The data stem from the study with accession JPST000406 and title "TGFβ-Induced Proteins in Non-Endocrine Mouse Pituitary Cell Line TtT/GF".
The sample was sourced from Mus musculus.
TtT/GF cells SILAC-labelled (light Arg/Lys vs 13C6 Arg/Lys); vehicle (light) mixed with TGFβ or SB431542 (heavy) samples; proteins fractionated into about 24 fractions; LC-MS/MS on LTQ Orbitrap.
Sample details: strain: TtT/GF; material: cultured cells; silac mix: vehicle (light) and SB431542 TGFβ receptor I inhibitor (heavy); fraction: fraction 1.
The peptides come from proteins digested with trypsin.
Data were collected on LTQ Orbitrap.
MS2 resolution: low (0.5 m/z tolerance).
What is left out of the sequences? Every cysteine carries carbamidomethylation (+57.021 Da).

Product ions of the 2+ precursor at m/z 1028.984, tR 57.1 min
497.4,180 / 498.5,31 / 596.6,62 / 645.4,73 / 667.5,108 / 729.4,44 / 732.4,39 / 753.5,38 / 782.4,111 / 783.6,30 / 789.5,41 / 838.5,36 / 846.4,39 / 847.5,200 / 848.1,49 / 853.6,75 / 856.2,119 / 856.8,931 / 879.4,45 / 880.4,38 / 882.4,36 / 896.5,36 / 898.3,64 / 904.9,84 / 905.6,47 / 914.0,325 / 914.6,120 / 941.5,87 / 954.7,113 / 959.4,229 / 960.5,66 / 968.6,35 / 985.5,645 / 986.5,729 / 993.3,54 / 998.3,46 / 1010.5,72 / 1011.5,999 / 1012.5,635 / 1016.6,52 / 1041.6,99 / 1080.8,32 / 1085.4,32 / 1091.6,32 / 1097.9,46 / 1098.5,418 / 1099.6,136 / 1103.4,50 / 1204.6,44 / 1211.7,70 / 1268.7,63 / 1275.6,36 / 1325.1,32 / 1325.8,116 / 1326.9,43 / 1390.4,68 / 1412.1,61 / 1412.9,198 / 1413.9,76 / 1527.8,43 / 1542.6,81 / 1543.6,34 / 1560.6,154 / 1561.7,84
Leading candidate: TEDPSDSGGLGSTADAVGSSLK(+6)
Confidence in the match: 0.99
Competing matches: nothing close
Elemental formula: C76[13C]6H135N23O38
Monoisotopic mass: 2055.9540 Da
Bonds covered: 15 of 21
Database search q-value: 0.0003
Identified fragments:
ion	m/z
y(19)++	856.8
y(12)	1098.5
y(20)++	914.0
b(10)	959.4
y(19)-H2O++	847.5
y(16)	1412.9
y(5)	497.4
b(17)	1560.6
y(12) iso1	1099.6
y(15)	1325.8
y(10)	954.7
y(8)	782.4
y(7)	667.5
y(11)	1041.6
b(10)-H2O	941.5
y(20)-H2O++	904.9
b(17) iso1	1561.7
b(17)-H2O	1542.6
y(16) iso1	1413.9
y(9)	853.6
b(6)	645.4
y(13)	1211.7
b(15)	1390.4
b(10) iso1	960.5
y(14)	1268.7
y(6)	596.6
b(11)	1016.6
b(12)	1103.4
b(13)	1204.6
y(17)	1527.8
y(15) iso1	1326.9
b(8)	789.5
b(9)	846.4
b(7)	732.4
b(14)	1275.6
b(17)-H2O iso1	1543.6
y(12)-H2O	1080.8
b(12)-H2O	1085.4
y(5) iso1	498.5
y(8) iso1	783.6